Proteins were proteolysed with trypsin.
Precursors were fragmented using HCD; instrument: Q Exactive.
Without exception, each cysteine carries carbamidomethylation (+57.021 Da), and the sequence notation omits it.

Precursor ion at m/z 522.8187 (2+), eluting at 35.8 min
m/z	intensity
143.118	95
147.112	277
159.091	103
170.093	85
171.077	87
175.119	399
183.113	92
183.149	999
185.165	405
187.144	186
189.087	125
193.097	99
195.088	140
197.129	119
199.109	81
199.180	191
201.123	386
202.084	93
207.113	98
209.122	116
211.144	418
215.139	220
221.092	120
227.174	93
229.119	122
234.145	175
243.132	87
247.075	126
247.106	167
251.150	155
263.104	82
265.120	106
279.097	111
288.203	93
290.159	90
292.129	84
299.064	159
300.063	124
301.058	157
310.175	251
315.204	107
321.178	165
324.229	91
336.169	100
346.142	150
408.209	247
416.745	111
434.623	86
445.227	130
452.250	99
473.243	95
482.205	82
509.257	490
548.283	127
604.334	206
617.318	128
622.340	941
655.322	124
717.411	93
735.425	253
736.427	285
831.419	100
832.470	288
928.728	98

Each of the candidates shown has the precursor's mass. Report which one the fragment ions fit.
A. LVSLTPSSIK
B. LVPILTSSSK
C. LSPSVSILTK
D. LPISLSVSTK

Final answer: B, LVPILTSSSK.

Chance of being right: 0.99
Fragment ions: 622.34 = y6, 509.26 = y5, 185.17 = a2, 832.47 = y8, 147.11 = y1, 735.43 = y7, 408.21 = y4, 604.33 = y6-H2O, 234.15 = y2, 321.18 = y3, 416.75 = y8++, 717.41 = y7-H2O, 324.23 = int PIL